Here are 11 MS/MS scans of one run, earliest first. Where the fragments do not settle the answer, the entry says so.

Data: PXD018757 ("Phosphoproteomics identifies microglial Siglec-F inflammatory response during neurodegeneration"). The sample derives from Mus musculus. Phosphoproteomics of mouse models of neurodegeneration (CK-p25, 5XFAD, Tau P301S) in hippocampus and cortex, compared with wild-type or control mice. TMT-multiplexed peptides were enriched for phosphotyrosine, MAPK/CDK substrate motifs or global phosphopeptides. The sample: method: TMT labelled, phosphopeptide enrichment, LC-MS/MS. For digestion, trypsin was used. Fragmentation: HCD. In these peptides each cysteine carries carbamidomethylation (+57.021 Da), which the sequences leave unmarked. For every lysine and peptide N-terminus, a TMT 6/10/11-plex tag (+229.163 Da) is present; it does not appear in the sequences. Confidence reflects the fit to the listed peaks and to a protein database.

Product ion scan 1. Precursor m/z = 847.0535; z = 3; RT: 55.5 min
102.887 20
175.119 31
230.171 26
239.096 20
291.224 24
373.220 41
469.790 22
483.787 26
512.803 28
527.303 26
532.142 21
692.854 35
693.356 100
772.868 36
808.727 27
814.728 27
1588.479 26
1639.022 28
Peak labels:
175.12  y(1)
230.17  cleaved tag
373.22  y(3)
483.79  b(4)^2
527.30  b(5)^2
692.85  b(8)^2
772.87  b(9)^2
Best hit: KSYESSEDCPEAASS[+79.9663]PTR
Chance of being right: 0.80
Other possibilities: KSYESSEDCPEAAS[+79.9663]SPTR 0.10
Protein match: RNA demethylase ALKBH5 (Alkbh5, Q3TSG4)

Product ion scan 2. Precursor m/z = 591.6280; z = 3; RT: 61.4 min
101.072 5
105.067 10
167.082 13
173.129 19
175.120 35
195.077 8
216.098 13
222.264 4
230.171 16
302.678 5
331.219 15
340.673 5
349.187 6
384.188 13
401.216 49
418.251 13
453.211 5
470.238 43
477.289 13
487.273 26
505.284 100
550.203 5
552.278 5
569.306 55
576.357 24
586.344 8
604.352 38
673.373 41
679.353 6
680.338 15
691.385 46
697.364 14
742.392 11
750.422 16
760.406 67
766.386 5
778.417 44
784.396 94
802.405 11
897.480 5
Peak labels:
101.07  immonium Q
175.12  y(1)
216.10  internal-SQ
230.17  cleaved tag
331.22  b(1)
349.19  y(6)-H3PO4^2
384.19  y(3)-NH3
401.22  y(3)
418.25  b(2)
470.24  y(4)-H3PO4
477.29  a(3)
487.27  b(3)-H2O
505.28  b(3)
550.20  y(4)-H2O
569.31  y(5)-H3PO4
576.36  a(4)
586.34  b(4)-H2O
604.35  b(4)
673.37  b(5)-H2O
691.39  b(5)
697.36  y(6)-H3PO4
750.42  a(6)
760.41  b(6)-H2O
778.42  b(6)
784.40  y(7)-H3PO4
897.48  y(8)-H3PO4
Best hit: TSSVSSISQVS[+79.9663]PER
Chance of being right: 0.99
Modified residues: phosphorylation on S11 | Calculated mass: 1771.8556 Da | Matched intensity: 87% | Protein match: Phosphatidylinositol 4-kinase alpha (Pi4ka, E9Q3L2) | Order not fixed by the main ion series: I7-S11, P12-E13

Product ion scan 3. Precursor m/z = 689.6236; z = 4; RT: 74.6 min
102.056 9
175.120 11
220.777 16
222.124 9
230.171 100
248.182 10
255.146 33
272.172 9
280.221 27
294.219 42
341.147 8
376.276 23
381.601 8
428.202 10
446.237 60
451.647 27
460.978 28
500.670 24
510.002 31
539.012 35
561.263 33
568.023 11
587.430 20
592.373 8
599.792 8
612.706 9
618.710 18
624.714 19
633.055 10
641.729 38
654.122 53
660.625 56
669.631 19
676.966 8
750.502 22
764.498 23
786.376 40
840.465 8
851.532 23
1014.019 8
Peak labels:
102.06  immonium E
175.12  y(1)
230.17  cleaved tag
255.15  y(2)-NH3
272.17  y(2)
294.22  b(1)^2
341.15  internal-PQD
428.20  y(8)-H3PO4^2
446.24  y(4)
460.98  b(6)^3
510.00  b(7)^3
539.01  b(8)^3
561.26  y(5)
568.02  b(9)^3
587.43  b(1)
764.50  b(7)^2
786.38  y(7)
851.53  b(9)^2
Best hit: KPEKPLFSSTS[+79.9663]PQDSSPR
Chance of being right: 0.95
Modified residues: phosphorylation on S11 | Calculated mass: 2754.4562 Da | Matched intensity: 55% | Order not fixed by the main ion series: P2-L6, T10-S11, P12-Q13

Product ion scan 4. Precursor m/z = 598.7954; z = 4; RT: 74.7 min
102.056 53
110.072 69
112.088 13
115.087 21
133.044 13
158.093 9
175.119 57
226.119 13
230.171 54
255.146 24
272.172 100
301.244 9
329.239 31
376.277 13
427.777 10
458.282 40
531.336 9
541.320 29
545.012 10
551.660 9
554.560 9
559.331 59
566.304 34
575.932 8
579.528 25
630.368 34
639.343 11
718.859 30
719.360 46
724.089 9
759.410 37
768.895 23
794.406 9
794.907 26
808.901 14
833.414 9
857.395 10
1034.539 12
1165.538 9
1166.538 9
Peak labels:
102.06  immonium E
112.09  immonium R-NH3
133.04  immonium C(cam)
158.09  y(1)-NH3
175.12  y(1)
226.12  internal-PQ
230.17  cleaved tag
255.15  y(2)-NH3
272.17  y(2)
301.24  a(1)
329.24  b(1)
458.28  b(2)
531.34  a(3)
541.32  b(3)-H2O
559.33  b(3)
566.30  y(5)-H3PO4
630.37  b(4)
718.86  y(12)-H3PO4^2
719.36  y(12)-H3PO4^2+i
759.41  b(5)
Best hit: VETAEVCSRPQELPQS[+79.9663]PR
Chance of being right: 0.98
Modified residues: phosphorylation on S16 | Calculated mass: 2391.1457 Da | Matched intensity: 69% | Protein match: Ubiquitin carboxyl-terminal hydrolase MINDY-1 (Mindy1, Q76LS9) | Order not fixed by the main ion series: V6-S16

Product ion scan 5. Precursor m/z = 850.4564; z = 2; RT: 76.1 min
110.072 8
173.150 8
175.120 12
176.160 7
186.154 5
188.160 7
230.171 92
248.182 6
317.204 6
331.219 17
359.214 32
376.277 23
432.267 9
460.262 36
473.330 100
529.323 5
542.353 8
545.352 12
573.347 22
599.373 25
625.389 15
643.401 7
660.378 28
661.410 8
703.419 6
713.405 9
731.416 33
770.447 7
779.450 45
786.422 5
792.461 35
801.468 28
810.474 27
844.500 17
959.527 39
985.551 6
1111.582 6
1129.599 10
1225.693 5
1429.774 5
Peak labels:
230.17  cleaved tag
331.22  a(1)
359.21  b(1)
376.28  y(1)
432.27  a(2)
460.26  b(2)
473.33  y(2)
542.35  y(3)-H3PO4
545.35  a(3)
573.35  b(3)
643.40  y(4)-H3PO4
660.38  b(4)
703.42  a(5)
713.41  b(5)-H2O
731.42  b(5)
801.47  prec-H3PO4^2
844.50  b(6)
959.53  b(7)
1129.60  b(9)-H3PO4
Best hit: ETISAIDTS[+79.9663]PK
Chance of being right: 0.98
Modified residues: phosphorylation on S9 | Calculated mass: 1698.8847 Da | Matched intensity: 68% | Protein match: Protein shisa-6 (Shisa6, Q3UH99) | Order not fixed by the main ion series: T8-S9

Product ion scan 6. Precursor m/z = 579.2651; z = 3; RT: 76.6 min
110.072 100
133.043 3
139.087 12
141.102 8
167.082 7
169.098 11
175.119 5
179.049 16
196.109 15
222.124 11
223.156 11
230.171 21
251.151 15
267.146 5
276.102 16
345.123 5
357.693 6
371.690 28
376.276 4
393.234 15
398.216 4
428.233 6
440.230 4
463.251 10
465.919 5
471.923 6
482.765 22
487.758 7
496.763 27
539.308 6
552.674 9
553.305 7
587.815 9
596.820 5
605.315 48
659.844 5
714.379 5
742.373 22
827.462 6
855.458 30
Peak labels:
110.07  immonium H
133.04  immonium C(cam)
179.05  y(1)
223.16  internal-HL-CO
230.17  cleaved tag
251.15  internal-HL
276.10  y(2)
345.12  y(3)-H3PO4
371.69  b(4)^2
393.23  b(1)
428.23  b(5)^2
487.76  b(6)-H2O^2
496.76  b(6)^2
553.31  b(7)^2
587.82  b(8)-H2O^2
596.82  b(8)^2
605.32  b(3)
714.38  a(4)
742.37  b(4)
827.46  a(5)
855.46  b(5)
Best hit: YPDHLHISTS[+79.9663]PC
Chance of being right: 0.85
Other possibilities: YPDHLHIS[+79.9663]TSPC 0.05
Modified residues: phosphorylation on S10 | Calculated mass: 1734.7640 Da | Matched intensity: 72% | Protein match: Voltage-dependent calcium channel gamma-7 subunit (Cacng7, P62956) | Order not fixed by the main ion series: P2-D3, T9-S10

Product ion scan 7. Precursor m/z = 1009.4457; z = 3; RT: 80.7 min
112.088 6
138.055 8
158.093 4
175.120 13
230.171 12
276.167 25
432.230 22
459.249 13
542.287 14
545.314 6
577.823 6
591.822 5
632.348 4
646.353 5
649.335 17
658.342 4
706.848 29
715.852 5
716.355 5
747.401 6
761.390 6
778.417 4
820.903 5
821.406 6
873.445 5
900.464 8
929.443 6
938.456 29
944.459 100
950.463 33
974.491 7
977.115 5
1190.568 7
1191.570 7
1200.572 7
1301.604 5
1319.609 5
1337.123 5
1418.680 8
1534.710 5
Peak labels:
112.09  immonium R-NH3
158.09  y(1)-NH3
175.12  y(1)
230.17  cleaved tag
276.17  y(2)
432.23  b(2)
459.25  b(6)^2
542.29  b(8)-H3PO4^2
545.31  b(3)
591.82  b(9)-H3PO4^2
632.35  b(4)
646.35  y(6)
649.34  b(10)-H3PO4^2
706.85  b(11)-H3PO4^2
747.40  y(7)
761.39  b(5)
820.90  b(13)-H3PO4^2
821.41  b(13)-H3PO4^2+i
873.45  y(9)-H3PO4
900.46  b(6)-NH3
974.49  y(10)-H3PO4
1190.57  y(12)-H3PO4
1191.57  y(12)-H3PO4+i
1319.61  y(13)-H3PO4
1418.68  y(14)-H3PO4
Best hit: SDISERPS[+79.9663]VDDVESETGS[+79.9663]TGALETR
Chance of being right: 0.85
Other possibilities: SDISERPS[+79.9663]VDDVESET[+79.9663]GSTGALETR 0.10
Modified residues: phosphorylation on S8 and phosphorylation on S18 | Calculated mass: 3025.3005 Da | Matched intensity: 52% | Order not fixed by the main ion series: S1-D2, P7-S18, G20-E23

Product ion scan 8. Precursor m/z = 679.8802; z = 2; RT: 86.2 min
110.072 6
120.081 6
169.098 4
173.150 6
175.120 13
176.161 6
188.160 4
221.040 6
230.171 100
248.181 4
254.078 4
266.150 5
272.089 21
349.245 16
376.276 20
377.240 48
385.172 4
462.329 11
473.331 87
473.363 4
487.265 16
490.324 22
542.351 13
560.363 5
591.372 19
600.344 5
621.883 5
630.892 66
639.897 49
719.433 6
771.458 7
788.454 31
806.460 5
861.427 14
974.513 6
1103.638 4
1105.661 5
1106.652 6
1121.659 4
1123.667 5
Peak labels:
120.08  immonium F
230.17  cleaved tag
349.25  a(1)
376.28  y(1)
377.24  b(1)
462.33  a(2)
473.33  y(2)
490.32  b(2)
542.35  y(3)-H3PO4
591.37  b(3)
630.89  prec-H3PO4^2
719.43  b(4)
771.46  y(5)-H3PO4
788.45  b(5)-H3PO4
Best hit: FLTQS[+79.9663]PK
Chance of being right: 0.99
Modified residues: phosphorylation on S5 | Calculated mass: 1357.7412 Da | Matched intensity: 68% | Protein match: Lysosomal-trafficking regulator (Lyst, P97412) | Order not fixed by the main ion series: none

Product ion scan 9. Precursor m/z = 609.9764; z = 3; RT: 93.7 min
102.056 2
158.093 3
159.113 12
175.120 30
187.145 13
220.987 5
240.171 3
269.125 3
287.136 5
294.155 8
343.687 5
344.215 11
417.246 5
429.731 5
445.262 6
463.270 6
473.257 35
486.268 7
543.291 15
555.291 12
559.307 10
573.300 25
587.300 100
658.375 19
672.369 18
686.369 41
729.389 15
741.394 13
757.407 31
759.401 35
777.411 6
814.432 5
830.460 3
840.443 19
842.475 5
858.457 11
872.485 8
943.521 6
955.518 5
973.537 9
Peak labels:
102.06  immonium E
158.09  y(1)-NH3
175.12  y(1)
287.14  y(2)-NH3
344.22  b(1)
417.25  y(3)
445.26  a(2)
473.26  b(2)
486.27  y(4)-H3PO4
559.31  a(3)
573.30  y(5)-H3PO4
587.30  b(3)
658.38  a(4)
672.37  y(6)-H3PO4
686.37  b(4)
757.41  b(5)
759.40  y(7)-H3PO4
830.46  a(6)
840.44  b(6)-H2O
858.46  b(6)
872.49  y(8)-H3PO4
973.54  y(9)-H3PO4
Best hit: NENVATLSVSS[+79.9663]LER
Chance of being right: 0.55
Other possibilities: NENVATLSVS[+79.9663]SLER 0.45
Protein match: Adhesion G protein-coupled receptor B1 (Adgrb1, Q3UHD1)

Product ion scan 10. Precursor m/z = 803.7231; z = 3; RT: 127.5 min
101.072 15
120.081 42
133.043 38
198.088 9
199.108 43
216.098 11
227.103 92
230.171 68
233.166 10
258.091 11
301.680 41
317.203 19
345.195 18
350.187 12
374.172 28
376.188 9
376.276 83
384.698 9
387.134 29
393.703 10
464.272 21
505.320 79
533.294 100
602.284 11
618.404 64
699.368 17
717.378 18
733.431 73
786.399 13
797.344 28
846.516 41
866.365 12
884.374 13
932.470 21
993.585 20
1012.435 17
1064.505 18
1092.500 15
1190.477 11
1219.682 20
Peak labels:
101.07  immonium Q
120.08  immonium F
133.04  immonium C(cam)
198.09  internal-SQ-H2O
199.11  internal-PE-CO
216.10  internal-SQ
227.10  internal-PE
230.17  cleaved tag
258.09  internal-CP
317.20  b(1)
374.17  internal-PEF
376.19  internal-FLD
376.28  y(1)
387.13  internal-CPE
464.27  b(2)
505.32  y(2)
533.29  b(3)-H3PO4
602.28  internal-PEFLD
618.40  y(3)
717.38  b(5)-H3PO4
733.43  y(4)
797.34  b(5)-H2O
846.52  y(5)
884.37  b(6)-H2O
932.47  b(7)-H3PO4
993.59  y(6)
1012.44  b(7)-H2O
1092.50  b(8)-H3PO4
1190.48  b(8)
1219.68  y(8)
Best hit: SFS[+79.9663]PSSQCPEFLDLEK
Chance of being right: 0.99
Modified residues: phosphorylation on S3 | Calculated mass: 2408.1377 Da | Matched intensity: 87% | Protein match: Voltage-gated inwardly rectifying potassium channel KCNH7 (Kcnh7, Q9ER47) | Order not fixed by the main ion series: S3-C8, P9-E10

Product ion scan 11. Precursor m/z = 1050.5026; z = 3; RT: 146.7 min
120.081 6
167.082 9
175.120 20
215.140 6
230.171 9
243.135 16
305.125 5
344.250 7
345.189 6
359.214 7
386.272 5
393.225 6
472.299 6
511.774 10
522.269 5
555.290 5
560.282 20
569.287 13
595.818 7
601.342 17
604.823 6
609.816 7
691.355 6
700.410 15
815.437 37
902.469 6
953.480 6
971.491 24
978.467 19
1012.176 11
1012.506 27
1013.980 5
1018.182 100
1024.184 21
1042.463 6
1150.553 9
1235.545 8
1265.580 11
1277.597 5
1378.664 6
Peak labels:
120.08  immonium F
175.12  y(1)
230.17  cleaved tag
305.13  y(2)-NH3
345.19  y(3)-CH4SO
359.21  b(1)
472.30  b(2)
601.34  b(3)
691.36  y(6)-CH4SO
700.41  b(4)
815.44  b(5)
902.47  b(6)
971.49  b(7)-H3PO4
978.47  y(9)-CH4SO
1042.46  y(9)
1150.55  y(11)-CH4SO
1235.55  b(9)-H2O
1265.58  y(12)-CH4SO
1378.66  y(13)-CH4SO
Best hit: EIEVDSS[+79.9663]PSVLEILDTAGTEQFASM[+15.9949]R
Chance of being right: 0.85
Modified residues: phosphorylation on S7 and oxidation on M25 | Calculated mass: 3148.4726 Da | Matched intensity: 43% | Order not fixed by the main ion series: S7-A17, G18-M25